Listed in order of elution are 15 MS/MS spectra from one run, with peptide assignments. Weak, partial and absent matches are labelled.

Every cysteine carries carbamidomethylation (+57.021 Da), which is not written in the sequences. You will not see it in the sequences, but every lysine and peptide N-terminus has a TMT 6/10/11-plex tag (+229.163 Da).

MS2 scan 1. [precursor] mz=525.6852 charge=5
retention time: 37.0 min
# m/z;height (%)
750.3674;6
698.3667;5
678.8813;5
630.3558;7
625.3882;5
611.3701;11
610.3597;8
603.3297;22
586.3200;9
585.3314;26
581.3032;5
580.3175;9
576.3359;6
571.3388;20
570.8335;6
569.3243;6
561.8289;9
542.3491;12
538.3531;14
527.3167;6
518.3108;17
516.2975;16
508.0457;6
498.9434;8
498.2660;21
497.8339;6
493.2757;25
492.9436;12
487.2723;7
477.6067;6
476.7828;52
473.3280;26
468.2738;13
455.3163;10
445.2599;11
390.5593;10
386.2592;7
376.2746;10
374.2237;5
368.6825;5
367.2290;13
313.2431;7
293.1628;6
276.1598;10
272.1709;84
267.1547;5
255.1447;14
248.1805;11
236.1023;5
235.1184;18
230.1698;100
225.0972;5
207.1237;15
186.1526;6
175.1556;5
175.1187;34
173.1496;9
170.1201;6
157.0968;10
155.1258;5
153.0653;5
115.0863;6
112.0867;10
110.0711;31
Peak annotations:
175.1187: y1 +R
272.1709: y2 +P
498.2660: y4 +PE
367.2290: b1 +H
468.2738: b2 +T
569.3243: b3 +T
698.3667: b4 +E
585.3314: b6 2+ +NK
390.5593: b6 3+
255.1447: y2-NH3
581.3032: y5-H3PO4
518.3108: y7-H3PO4 2+
561.8289: y8-H3PO4 2+
630.3558: y9-H3PO4 2+
678.8813: y10-H3PO4 2+
276.1598: b3-H2O 2+
576.3359: b6-H2O 2+
542.3491: internal-SPK
110.0711: immonium H
112.0867: immonium R-NH3
230.1698: tag ion
Shortlist:
1) HTTENKPHSPKT(ph)PEPR with an M+1 precursor, probability 70%
2) HTTENKPHS(ph)PKTPEPR with an M+1 precursor, probability 25%

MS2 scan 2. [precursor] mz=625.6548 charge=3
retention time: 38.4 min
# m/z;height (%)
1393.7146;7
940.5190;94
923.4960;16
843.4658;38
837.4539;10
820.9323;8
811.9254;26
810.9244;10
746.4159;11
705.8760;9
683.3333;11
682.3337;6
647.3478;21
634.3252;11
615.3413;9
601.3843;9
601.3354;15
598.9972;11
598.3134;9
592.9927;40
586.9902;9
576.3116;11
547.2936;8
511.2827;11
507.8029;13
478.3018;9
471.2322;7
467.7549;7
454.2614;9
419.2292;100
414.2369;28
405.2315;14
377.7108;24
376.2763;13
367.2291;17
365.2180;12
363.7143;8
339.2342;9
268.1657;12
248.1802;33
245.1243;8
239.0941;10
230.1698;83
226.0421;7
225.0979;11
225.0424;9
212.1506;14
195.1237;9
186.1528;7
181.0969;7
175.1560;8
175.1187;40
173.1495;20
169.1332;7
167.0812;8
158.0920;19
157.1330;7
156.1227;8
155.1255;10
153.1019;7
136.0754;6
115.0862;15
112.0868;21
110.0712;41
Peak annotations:
175.1187: y1 +R
576.3116: y5
647.3478: y6 +A
746.4159: y7 +V
843.4658: y8 +P
940.5190: y9 +P
367.2291: b1 +H
454.2614: b2 +S
511.2827: b3 +G
598.3134: b4 +S
377.7108: b5 2+ +R
158.0920: y1-NH3
245.1243: y2-NH3
923.4960: y9-NH3
705.8760: y14-H3PO4 2+
837.4539: b6-H3PO4
419.2292: b6-H3PO4 2+
467.7549: b7-H3PO4 2+
601.3354: b10-H3PO4 2+
339.2342: a1
592.9927: prec-H3PO4 3+
268.1657: internal-PVA
365.2180: internal-PPVA
478.3018: internal-PPVAL
110.0712: immonium H
112.0868: immonium R-NH3
230.1698: tag ion
Shortlist:
1) HSGSRT(ph)PPVALNSSR, probability 99%
Chemical formula: C72[13C]4H129N25[15N]O27P
Species: Homo sapiens

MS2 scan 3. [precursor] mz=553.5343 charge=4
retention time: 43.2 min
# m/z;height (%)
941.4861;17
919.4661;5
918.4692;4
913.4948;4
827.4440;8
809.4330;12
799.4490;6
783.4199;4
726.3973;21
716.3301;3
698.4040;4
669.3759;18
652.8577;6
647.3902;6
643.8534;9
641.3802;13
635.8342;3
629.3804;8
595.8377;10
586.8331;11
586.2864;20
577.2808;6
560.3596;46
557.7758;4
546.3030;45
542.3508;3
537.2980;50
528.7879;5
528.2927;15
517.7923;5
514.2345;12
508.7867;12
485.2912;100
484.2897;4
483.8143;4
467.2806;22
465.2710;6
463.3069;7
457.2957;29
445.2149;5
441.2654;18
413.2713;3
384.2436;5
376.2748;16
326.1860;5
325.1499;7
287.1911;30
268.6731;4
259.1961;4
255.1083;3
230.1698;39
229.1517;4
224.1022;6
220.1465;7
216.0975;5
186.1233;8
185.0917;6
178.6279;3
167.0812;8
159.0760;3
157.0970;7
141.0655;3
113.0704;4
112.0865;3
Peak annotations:
376.2748: y1 +K
463.3069: y2 +S
560.3596: y3 +P
557.7758: y8 2+
586.2864: y9 2+ +G
287.1911: b1 +G
384.2436: b2 +P
485.2912: b3 +T
669.3759: b5 +PS
726.3973: b6 +G
827.4440: b7 +T
941.4861: b8 +N
542.3508: y3-H2O
629.3804: y4-H3PO4
465.2710: y7-H3PO4 2+
508.7867: y8-H3PO4 2+
537.2980: y9-H3PO4 2+
577.2808: y9-H2O 2+
586.8331: y10-H3PO4 2+
643.8534: y11-H3PO4 2+
467.2806: b3-H2O
809.4330: b7-H2O
259.1961: a1
457.2957: a3
641.3802: a5
698.4040: a6
799.4490: a7
913.4948: a8
141.0655: internal-GT-H2O
157.0970: internal-VG
159.0760: internal-GT
167.0812: internal-PS-H2O
185.0917: internal-PS
216.0975: internal-TN
112.0865: immonium R-NH3
230.1698: tag ion
Shortlist:
1) GPTPSGTNVGSSGRS(ph)PSK, probability 60%
2) GPTPSGTNVGSS(ph)GRSPSK, probability 30%
Species: Homo sapiens

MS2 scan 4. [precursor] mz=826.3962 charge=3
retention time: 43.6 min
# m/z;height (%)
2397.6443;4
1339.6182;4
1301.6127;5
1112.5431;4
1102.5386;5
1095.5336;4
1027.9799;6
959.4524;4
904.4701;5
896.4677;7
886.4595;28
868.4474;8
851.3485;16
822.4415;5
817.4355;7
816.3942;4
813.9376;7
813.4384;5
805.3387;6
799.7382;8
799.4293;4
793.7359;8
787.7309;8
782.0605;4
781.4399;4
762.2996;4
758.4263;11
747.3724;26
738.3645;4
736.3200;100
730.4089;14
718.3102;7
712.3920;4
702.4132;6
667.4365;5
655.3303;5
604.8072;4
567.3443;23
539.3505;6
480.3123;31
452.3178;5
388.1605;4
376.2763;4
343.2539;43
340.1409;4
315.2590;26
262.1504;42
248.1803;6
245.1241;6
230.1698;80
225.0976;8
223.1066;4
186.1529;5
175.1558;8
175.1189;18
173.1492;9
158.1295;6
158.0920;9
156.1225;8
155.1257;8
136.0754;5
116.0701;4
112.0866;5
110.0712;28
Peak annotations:
175.1189: y1 +R
262.1504: y2 +S
736.3200: y8
851.3485: y9 +N(deam)
604.8072: y10 2+ +K
655.3303: y11 2+ +T
343.2539: b1 +L
480.3123: b2 +H
567.3443: b3 +S
730.4089: b4 +Y
817.4355: b5 +S
904.4701: b6 +S
158.0920: y1-NH3
245.1241: y2-NH3
718.3102: y8-H2O
738.3645: y13-H3PO4 2+
712.3920: b4-H2O
799.4293: b5-H2O
886.4595: b6-H2O
822.4415: b11-H3PO4 2+
315.2590: a1
452.3178: a2
539.3505: a3
702.4132: a4
793.7359: prec-H3PO4 3+
225.0976: internal-HS
388.1605: internal-HSY
110.0712: immonium H
112.0866: immonium R-NH3
136.0754: immonium Y
230.1698: tag ion
Shortlist:
1) LHSYSSPS(ph)TKN(deam)SSGGGESR, probability 90%
Chemical formula: C94[13C]8H164N27[15N]2O40P
Species: Homo sapiens

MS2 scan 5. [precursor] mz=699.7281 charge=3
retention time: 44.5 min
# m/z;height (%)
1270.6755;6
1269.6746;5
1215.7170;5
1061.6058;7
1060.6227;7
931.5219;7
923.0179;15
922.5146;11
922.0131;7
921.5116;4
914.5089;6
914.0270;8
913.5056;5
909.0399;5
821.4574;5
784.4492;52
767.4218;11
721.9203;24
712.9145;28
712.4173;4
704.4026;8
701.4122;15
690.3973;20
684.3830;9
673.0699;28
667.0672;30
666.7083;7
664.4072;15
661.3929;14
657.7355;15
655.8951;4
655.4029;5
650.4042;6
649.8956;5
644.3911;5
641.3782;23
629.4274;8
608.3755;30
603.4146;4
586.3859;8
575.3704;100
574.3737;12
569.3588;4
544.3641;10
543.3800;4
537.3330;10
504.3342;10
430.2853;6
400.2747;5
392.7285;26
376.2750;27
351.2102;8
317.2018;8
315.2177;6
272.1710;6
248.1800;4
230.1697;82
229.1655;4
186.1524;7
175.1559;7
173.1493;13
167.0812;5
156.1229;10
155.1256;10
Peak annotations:
376.2750: y1 +K
504.3342: y2 +Q
575.3704: y3 +A
690.3973: y4 +N(deam)
608.3755: y7 2+ +PAK
317.2018: b1 +S
430.2853: b2 +I
586.3859: b3 +R
701.4122: b4 +D
351.2102: b4 2+
649.8956: y8-H3PO4 2+
569.3588: b3-NH3
684.3830: b4-NH3
784.4492: b5-H3PO4
392.7285: b5-H3PO4 2+
655.4029: b8-H3PO4 2+
712.9145: b9-H3PO4 2+
667.0672: prec-H3PO4 3+
641.3782: internal-PAKN(deam)
712.4173: internal-PAKN(deam)A
230.1697: tag ion
Shortlist:
1) SIRDT(ph)PAKN(deam)AQK, probability 90%
Chemical formula: C79[13C]12H157N21[15N]3O29P
Species: Homo sapiens

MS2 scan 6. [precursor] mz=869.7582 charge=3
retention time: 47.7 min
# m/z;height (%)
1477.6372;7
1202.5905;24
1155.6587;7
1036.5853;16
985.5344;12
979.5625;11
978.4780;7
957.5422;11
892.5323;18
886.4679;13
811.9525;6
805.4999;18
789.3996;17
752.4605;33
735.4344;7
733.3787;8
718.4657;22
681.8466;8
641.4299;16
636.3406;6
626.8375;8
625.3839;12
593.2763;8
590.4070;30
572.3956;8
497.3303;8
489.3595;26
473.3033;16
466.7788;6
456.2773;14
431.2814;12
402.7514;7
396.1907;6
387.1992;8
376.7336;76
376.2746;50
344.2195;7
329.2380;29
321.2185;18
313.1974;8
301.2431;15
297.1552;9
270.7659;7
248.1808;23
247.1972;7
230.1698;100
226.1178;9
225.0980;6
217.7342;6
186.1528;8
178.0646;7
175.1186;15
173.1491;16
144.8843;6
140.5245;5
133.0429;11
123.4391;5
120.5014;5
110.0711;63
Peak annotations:
175.1186: y1 +R
387.1992: y3 +PD
329.2380: b1 +V
497.3303: b3 +PA
625.3839: b4 +Q
886.4679: b6 +CT
985.5344: b7 +V
593.2763: y5-H3PO4
789.3996: y7-H3PO4
1202.5905: y11-H3PO4
301.2431: a1
957.5422: a7
297.1552: internal-PAQ
110.0711: immonium H
133.0429: immonium C(cam)
230.1698: tag ion
Shortlist:
1) VPAQCTVPSHPQSTPVHS(ph)PDR with an M+1 precursor, probability 75%
2) anything else, probability 25%

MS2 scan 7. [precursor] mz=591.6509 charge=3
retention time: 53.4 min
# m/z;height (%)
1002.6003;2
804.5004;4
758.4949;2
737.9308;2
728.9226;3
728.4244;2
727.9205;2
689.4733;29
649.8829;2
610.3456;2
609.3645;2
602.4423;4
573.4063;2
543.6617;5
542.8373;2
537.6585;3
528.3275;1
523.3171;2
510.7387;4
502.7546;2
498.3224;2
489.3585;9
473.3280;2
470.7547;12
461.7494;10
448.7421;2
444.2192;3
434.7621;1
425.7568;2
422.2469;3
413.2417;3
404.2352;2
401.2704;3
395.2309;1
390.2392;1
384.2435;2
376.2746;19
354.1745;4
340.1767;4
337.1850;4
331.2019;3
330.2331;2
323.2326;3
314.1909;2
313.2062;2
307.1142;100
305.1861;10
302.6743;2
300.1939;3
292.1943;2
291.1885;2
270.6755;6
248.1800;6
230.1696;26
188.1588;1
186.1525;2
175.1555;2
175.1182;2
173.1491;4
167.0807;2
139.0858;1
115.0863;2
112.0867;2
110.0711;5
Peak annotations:
376.2746: y1 +K
489.3585: y2 +L
602.4423: y3 +L
689.4733: y4 +S
804.5004: y5 +N(deam)
1002.6003: y7 +PT
302.6743: b3 2+ +M(ox)AR
649.8829: y10-H3PO4 2+
384.2435: b2-CH4SO
337.1850: b4-H3PO4 2+
112.0867: immonium R-NH3
230.1696: tag ion
Shortlist:
1) M(ox)ARS(ph)PTN(deam)SLLK, probability 70%
2) anything else, probability 30%

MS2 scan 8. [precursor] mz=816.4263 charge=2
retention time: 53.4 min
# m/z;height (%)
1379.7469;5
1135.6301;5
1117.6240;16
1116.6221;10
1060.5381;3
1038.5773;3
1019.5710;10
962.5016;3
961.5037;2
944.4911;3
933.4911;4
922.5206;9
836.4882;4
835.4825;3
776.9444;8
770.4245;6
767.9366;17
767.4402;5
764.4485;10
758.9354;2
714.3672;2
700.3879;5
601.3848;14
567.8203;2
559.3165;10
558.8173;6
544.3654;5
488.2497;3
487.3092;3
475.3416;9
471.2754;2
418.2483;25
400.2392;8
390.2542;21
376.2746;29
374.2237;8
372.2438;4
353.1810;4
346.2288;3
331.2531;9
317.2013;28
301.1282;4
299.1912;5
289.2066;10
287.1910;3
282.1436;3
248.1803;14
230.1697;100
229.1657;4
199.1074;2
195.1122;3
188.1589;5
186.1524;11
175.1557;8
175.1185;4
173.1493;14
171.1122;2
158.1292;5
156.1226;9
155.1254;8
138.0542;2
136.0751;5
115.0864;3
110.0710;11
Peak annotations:
376.2746: y1 +K
475.3416: y2 +V
317.2013: b1 +S
418.2483: b2 +T
770.4245: b6
933.4911: b7 +Y
544.3654: y3-H3PO4
601.3848: y4-H3PO4
764.4485: y5-H3PO4
835.4825: y6-H3PO4
922.5206: y7-H3PO4
1019.5710: y8-H3PO4
1116.6221: y9-H3PO4
558.8173: y9-H3PO4 2+
400.2392: b2-H2O
289.2066: a1
390.2542: a2
487.3092: a3
767.4402: prec-H3PO4 2+
282.1436: internal-PPS
353.1810: internal-PPSA
136.0751: immonium Y
230.1697: tag ion
Shortlist:
1) STPPSAYGS(ph)VK, probability 99%
Chemical formula: C64[13C]8H117N14[15N]2O24P

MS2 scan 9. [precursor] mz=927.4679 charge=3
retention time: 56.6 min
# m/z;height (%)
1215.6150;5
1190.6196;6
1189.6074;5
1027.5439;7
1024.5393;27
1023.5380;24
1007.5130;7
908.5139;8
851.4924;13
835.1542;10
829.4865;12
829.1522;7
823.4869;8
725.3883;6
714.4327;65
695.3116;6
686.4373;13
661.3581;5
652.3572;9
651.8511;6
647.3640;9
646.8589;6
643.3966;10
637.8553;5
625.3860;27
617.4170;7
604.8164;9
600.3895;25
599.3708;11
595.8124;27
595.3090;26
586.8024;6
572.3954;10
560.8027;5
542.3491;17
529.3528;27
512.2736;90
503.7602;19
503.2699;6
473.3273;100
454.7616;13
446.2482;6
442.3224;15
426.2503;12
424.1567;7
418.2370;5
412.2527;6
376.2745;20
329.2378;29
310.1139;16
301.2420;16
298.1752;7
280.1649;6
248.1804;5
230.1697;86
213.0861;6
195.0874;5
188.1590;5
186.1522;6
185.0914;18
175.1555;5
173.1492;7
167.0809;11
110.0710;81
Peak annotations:
376.2745: y1 +K
473.3273: y2 +P
329.2378: b1 +V
442.3224: b2 +L
529.3528: b3 +S
600.3895: b4 +A
714.4327: b5 +N
851.4924: b6 +H
426.2503: b6 2+
908.5139: b7 +G
454.7616: b7 2+
1023.5380: b8 +D
512.2736: b8 2+
560.8027: b9 2+ +P
542.3491: y3-H3PO4
643.3966: y4-H3PO4
446.2482: b7-NH3 2+
503.2699: b8-H2O 2+
503.7602: b8-NH3 2+
1189.6074: b10-H2O
595.3090: b10-H2O 2+
651.8511: b11-H2O 2+
301.2420: a1
572.3954: a4
686.4373: a5
167.0809: internal-PS-H2O
185.0914: internal-PS
195.0874: internal-HG
213.0861: internal-DP
280.1649: internal-PSI-H2O
298.1752: internal-PSI
310.1139: internal-HGD
424.1567: internal-NHGD
110.0710: immonium H
230.1697: tag ion
595.8124: b10-H2O 2+ iso1
652.3572: b11-H2O 2+ iso1
1024.5393: b8 iso1
1190.6196: b10-H2O iso1
Shortlist:
1) VLSANHGDPSIQTSGSEQTS(ph)PK with an M+2 precursor, probability 75%
2) VLSANHGDPS(ph)IQTSGSEQTSPK with an M+2 precursor, probability 20%
Species: Homo sapiens

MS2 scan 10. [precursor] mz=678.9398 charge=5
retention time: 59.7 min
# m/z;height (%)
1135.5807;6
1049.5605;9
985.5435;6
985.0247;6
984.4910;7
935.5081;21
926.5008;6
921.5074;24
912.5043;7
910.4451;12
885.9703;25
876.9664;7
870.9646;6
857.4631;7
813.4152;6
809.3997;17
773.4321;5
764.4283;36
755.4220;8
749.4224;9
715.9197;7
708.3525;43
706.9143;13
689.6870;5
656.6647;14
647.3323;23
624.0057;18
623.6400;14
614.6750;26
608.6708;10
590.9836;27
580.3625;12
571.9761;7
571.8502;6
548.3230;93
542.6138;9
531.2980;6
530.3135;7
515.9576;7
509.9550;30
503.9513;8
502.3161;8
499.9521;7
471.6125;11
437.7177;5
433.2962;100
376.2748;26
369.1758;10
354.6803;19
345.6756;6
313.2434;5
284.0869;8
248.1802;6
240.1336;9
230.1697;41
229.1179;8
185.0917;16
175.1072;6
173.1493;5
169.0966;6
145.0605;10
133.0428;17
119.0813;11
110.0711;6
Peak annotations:
376.2748: y1 +K
433.2962: y2 +G
548.3230: y3 +N(deam)
708.3525: y4 +C
354.6803: y4 2+
809.3997: y5 +T
910.4451: y6 +T
502.3161: b5 2+
580.3625: b6 2+ +R
813.4152: b10 2+
542.6138: b10 3+
623.6400: b13 3+ +GEG
984.4910: b14 2+ +V
656.6647: b14 3+
689.6870: b15 3+ +V
530.3135: y3-H2O
531.2980: y3-NH3
571.8502: b6-NH3 2+
706.9143: b9-H3PO4 2+
764.4283: b10-H3PO4 2+
857.4631: b12-H3PO4 2+
885.9703: b13-H3PO4 2+
935.5081: b14-H3PO4 2+
1049.5605: b16-H3PO4 2+
229.1179: internal-VE
133.0428: immonium C(cam)
230.1697: tag ion
Shortlist:
1) KLSSERPS(ph)SDGEGVVENGITTCN(deam)GK with an M+1 precursor, probability 90%
Chemical formula: C129[13C]12H237N35[15N]3O53PS
Species: Homo sapiens

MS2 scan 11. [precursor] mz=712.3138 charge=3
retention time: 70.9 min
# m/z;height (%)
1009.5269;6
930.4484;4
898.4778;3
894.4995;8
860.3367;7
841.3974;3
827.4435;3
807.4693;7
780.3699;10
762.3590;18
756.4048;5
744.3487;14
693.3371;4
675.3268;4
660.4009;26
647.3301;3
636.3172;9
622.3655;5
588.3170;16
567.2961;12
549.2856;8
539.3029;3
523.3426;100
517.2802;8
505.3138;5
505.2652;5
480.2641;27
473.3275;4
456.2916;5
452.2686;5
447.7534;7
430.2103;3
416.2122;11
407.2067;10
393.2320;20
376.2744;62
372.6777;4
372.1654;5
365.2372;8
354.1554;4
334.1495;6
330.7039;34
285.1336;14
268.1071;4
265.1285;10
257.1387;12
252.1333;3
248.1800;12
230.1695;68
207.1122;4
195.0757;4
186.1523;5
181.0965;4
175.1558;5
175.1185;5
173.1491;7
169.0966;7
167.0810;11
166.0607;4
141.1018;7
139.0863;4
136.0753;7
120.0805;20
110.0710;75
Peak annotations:
376.2744: y1 +K
523.3426: y2 +F
660.4009: y3 +H
330.7039: y3 2+
807.4693: y4 +F
894.4995: y5 +S
447.7534: y5 2+
393.2320: b1 +Y
480.2641: b2 +S
567.2961: b3 +S
549.2856: b3-H2O
636.3172: b4-H3PO4
693.3371: b5-H3PO4
860.3367: b6-H3PO4
365.2372: a1
452.2686: a2
539.3029: a3
141.1018: internal-PA-CO
169.0966: internal-PA
257.1387: internal-FH-CO
285.1336: internal-FH
354.1554: internal-SFH-H2O
372.1654: internal-SFH
110.0710: immonium H
120.0805: immonium F
136.0753: immonium Y
230.1695: tag ion
Shortlist:
1) YSSS(ph)GS(ph)PANSFHFK with an M+1 precursor, probability 75%
2) YSS(ph)SGS(ph)PANSFHFK with an M+1 precursor, probability 15%
Species: Homo sapiens

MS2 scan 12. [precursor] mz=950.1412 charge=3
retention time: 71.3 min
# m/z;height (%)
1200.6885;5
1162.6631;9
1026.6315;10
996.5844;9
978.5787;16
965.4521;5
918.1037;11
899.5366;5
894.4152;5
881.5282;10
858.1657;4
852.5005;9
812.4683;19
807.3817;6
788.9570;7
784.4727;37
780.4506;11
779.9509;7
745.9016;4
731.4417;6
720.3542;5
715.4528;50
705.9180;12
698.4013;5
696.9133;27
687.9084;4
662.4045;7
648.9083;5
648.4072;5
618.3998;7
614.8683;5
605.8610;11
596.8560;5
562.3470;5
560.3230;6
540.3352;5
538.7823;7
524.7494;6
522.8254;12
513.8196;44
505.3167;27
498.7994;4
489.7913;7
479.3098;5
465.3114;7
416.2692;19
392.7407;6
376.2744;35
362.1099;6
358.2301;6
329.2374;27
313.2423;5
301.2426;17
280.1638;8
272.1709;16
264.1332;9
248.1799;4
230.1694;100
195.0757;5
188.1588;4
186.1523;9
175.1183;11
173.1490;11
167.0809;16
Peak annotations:
376.2744: y1 +K
505.3167: y2 +E
618.3998: y3 +L
715.4528: y4 +P
358.2301: y4 2+
538.7823: y7 2+ +PPS(ph)
329.2374: b1 +V
416.2692: b2 +S
479.3098: b5 2+ +PSK
784.4727: y5-H3PO4
392.7407: y5-H3PO4 2+
881.5282: y6-H3PO4
978.5787: y7-H3PO4
489.7913: y7-H3PO4 2+
1162.6631: y9-H3PO4
1026.6315: b6-H3PO4
513.8196: b6-H3PO4 2+
562.3470: b7-H3PO4 2+
605.8610: b8-H3PO4 2+
662.4045: b9-H3PO4 2+
745.9016: b10-H3PO4 2+
301.2426: a1
362.1099: internal-PPS(ph)
230.1694: tag ion
Shortlist:
1) VSPSKS(ph)PSLS(ph)PSPPS(ph)PLEK, probability 55%
2) VSPSKS(ph)PSLS(ph)PS(ph)PPSPLEK, probability 20%
3) VSPSKS(ph)PSLSPS(ph)PPS(ph)PLEK, probability 15%
Species: Homo sapiens

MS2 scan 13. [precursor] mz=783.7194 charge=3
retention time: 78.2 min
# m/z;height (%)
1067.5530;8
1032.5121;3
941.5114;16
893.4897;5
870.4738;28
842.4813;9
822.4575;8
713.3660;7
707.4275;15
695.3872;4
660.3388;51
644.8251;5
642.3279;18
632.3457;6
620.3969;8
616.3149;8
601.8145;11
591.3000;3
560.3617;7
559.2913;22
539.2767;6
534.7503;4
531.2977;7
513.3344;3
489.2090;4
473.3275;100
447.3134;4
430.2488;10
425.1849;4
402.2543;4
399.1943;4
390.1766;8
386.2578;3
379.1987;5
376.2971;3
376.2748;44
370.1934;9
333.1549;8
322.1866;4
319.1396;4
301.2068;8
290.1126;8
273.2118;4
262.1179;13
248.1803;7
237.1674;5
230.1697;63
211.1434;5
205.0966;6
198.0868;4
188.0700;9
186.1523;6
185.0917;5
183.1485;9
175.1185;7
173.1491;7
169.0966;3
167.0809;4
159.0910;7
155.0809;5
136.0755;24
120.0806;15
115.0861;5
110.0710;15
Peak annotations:
376.2748: y1 +K
473.3275: y2 +P
237.1674: y2 2+
620.3969: y3 +F
707.4275: y4 +S
822.4575: y5 +D
893.4897: y6 +A
301.2068: b1 +A
430.2488: b2 +E
559.2913: b3 +E
660.3388: b4 +T
870.4738: b6 +PL
941.5114: b7 +A
642.3279: b4-H2O
1067.5530: b9-H3PO4
273.2118: a1
402.2543: a2
531.2977: a3
632.3457: a4
842.4813: a6
183.1485: internal-PL-CO
211.1434: internal-PL
120.0806: immonium F
136.0755: immonium Y
230.1697: tag ion
Shortlist:
1) AEETPLAGS(ph)YGAADSFPK, probability 80%
2) AEETPLAGSY(ph)GAADSFPK, probability 15%
Species: Homo sapiens

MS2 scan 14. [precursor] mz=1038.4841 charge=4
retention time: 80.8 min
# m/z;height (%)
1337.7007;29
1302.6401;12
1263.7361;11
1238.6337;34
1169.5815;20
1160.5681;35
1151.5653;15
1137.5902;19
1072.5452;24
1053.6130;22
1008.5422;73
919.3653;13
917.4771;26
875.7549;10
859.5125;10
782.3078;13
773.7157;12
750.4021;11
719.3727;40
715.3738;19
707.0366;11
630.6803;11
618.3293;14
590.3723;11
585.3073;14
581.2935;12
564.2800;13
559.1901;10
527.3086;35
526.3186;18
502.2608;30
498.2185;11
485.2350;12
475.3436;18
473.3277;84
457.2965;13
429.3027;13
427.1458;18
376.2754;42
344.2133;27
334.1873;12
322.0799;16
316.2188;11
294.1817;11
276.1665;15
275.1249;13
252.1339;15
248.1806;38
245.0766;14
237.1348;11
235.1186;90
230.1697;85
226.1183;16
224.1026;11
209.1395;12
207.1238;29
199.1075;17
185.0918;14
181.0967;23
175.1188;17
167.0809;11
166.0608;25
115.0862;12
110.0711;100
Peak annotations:
175.1188: y1 +R
276.1665: y2 +T
502.2608: y4 +PE
715.3738: y7 +GGV
1072.5452: y10 +PLM(ox)
1302.6401: y12 +TE
344.2133: b1 +N
457.2965: b2 +I
485.2350: y4-NH3
1008.5422: y10-CH4SO
1137.5902: y11-CH4SO
1238.6337: y12-CH4SO
1337.7007: y13-CH4SO
526.3186: b3-H3PO4
316.2188: a1
429.3027: a2
334.1873: internal-PHV
564.2800: internal-PHVTE
110.0711: immonium H
230.1697: tag ion
Shortlist:
1) NIS(ph)AGS(ph)LGSLLGHHHGQGAESDPHVTEPLM(ox)GGVPETR with an M+1 precursor, probability 35%
2) NIS(ph)AGSLGSLLGHHHGQGAES(ph)DPHVTEPLM(ox)GGVPETR with an M+1 precursor, probability 30%
3) NIS(ph)AGSLGS(ph)LLGHHHGQGAESDPHVTEPLM(ox)GGVPETR with an M+1 precursor, probability 15%
4) anything else, probability 20%
Species: Homo sapiens

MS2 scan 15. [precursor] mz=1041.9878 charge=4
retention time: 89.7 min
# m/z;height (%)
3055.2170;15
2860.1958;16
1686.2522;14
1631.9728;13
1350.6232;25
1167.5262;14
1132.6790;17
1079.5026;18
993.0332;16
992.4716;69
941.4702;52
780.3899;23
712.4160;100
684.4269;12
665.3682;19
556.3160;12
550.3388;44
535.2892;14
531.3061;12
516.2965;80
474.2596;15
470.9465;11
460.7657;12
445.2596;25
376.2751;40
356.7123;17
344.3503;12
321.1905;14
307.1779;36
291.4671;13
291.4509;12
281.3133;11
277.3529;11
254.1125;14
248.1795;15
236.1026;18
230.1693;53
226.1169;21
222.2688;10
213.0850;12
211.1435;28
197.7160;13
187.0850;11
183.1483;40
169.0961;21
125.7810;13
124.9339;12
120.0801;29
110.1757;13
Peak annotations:
376.2751: y1 +K
550.3388: y3 +SS
665.3682: y4 +D
780.3899: y5 +D
992.4716: y7 +PD
1079.5026: y8 +S
1350.6232: y11 +PSS
445.2596: b2 +SQ
516.2965: b3 +A
712.4160: b5 +PV
941.4702: b7-H3PO4
684.4269: a5
169.0961: internal-AP
183.1483: internal-PL-CO
211.1435: internal-PL
213.0850: internal-DP
226.1169: internal-GPA
120.0801: immonium F
230.1693: tag ion
Shortlist:
1) SQAPVCS(ph)PLVFSDPLM(ox)GPASASSSNPSSSPDDDSSK with an M+2 precursor, probability 70%
2) SQAPVCS(ph)PLVFSDPLM(ox)GPASASSSN(deam)PSSSPDDDSSK with an M+1 precursor, probability 10%
3) anything else, probability 20%

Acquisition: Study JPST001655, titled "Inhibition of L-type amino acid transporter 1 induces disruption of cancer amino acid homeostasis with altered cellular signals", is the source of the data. The sample was prepared from Homo sapiens. The sample: material: biliary tract cancer cells; strain: KKU-100; time: 15 min; extract: Fe(III)-IMAC phosphopeptide enrichment. Proteins were digested with trypsin. MS/MS acquired on Q Exactive.